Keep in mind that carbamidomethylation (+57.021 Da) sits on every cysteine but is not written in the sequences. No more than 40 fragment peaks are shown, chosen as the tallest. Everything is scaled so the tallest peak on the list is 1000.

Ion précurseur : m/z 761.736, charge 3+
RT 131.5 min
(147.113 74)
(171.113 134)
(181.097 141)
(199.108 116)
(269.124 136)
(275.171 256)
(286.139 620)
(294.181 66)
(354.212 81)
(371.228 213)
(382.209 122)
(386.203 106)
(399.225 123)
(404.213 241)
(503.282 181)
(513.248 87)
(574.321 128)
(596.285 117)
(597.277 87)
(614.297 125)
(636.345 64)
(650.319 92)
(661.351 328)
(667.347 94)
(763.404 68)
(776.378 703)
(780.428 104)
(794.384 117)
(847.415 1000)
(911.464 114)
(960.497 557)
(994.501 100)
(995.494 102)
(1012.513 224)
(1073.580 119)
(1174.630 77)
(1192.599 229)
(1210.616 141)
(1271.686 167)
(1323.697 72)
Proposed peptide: LGDLPGNLMTPTILADSAVEGAK [0.99]
PTMs: none | Cleavages seen: 18 of 22 | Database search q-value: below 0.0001 | Species: Bdellovibrio bacteriovorus | Observed mass: 2282.186 Da
Marked peaks: y_1 = 147.113; b_2 = 171.113; internal TP-H2O = 181.097; internal TP = 199.108; internal PGN = 269.124; y_3 = 275.171; b_3 = 286.139; a_4 = 371.228; internal LPGN = 382.209; y_4-H2O = 386.203; b_4 = 399.225; y_4 = 404.213; y_5 = 503.282; internal PGNLM = 513.248; y_6 = 574.321; internal PGNLMT = 614.297; y_13 2+ = 636.345; b_7-NH3 = 650.319; y_7 = 661.351; b_7 = 667.347; b_8-NH3 = 763.404; y_8 = 776.378; b_8 = 780.428; y_9 = 847.415; b_9 = 911.464; y_10 = 960.497; b_10-H2O = 994.501; b_10-NH3 = 995.494; b_10 = 1012.513; y_11 = 1073.580; y_12 = 1174.630; b_12-H2O = 1192.599; b_12 = 1210.616; y_13 = 1271.686; b_13 = 1323.697

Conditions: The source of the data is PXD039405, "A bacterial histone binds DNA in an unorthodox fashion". Recorded for this sample: organism: Bdellovibrio bacteriovorus; material: cells; extract: whole cell extract; method: Q Exactive, HCD, 120 min gradient. The peptides result from digestion with trypsin. The method of fragmentation was HCD.